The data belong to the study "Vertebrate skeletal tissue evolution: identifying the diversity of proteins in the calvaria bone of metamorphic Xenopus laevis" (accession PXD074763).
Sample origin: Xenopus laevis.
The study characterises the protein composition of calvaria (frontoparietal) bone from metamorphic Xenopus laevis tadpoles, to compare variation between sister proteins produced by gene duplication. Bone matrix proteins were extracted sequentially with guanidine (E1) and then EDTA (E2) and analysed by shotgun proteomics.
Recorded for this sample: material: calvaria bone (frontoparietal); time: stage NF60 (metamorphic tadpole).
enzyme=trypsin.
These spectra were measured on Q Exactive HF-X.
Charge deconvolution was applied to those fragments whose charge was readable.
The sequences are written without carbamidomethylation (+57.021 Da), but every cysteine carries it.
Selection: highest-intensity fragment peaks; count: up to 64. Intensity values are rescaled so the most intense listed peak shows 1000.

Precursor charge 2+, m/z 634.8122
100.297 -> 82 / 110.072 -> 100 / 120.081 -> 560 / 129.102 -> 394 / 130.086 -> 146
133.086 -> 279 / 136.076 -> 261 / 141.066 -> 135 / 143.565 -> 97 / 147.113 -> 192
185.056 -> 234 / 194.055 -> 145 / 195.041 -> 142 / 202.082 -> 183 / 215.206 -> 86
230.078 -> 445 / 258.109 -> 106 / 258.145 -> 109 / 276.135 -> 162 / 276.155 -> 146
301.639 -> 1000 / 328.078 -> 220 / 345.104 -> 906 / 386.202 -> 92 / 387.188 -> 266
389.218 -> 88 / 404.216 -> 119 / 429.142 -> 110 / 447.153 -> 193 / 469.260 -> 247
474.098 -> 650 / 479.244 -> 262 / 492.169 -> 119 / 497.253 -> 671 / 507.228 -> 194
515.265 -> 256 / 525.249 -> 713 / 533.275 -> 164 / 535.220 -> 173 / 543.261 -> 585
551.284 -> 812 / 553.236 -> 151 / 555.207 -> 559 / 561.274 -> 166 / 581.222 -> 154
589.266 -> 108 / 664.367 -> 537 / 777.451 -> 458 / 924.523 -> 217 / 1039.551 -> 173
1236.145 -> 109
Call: DNDFLLFQEK - secure, 99%
Modifications: none | Theoretical neutral mass: 1267.6085 Da | Error: +1.1 ppm | Bond coverage: 8 of 9 | Protein: Pentraxin family member (XELAEV_18040189mg, A0A974H919) | Residues: 77-86 | Protein's organism: Xenopus laevis | Residues the ladder does not order: D1-N2
Matched peaks: {"Imm-F": 120.081, "y1-18": 129.102, "y1-17": 130.086, "y1": 147.113, "a2": 202.082, "b2": 230.078, "QE internal": 258.109, "y2-18": 258.145, "FQ internal": 276.135, "y2": 276.155, "b3-17": 328.078, "b3": 345.104, "y3-18": 386.202, "y3-17": 387.188, "LFQ internal": 389.218, "y3": 404.216, "b4": 492.169, "y4-18": 533.275, "y4": 551.284, "y5": 664.367, "y6": 777.451, "y7": 924.523, "y8": 1039.551}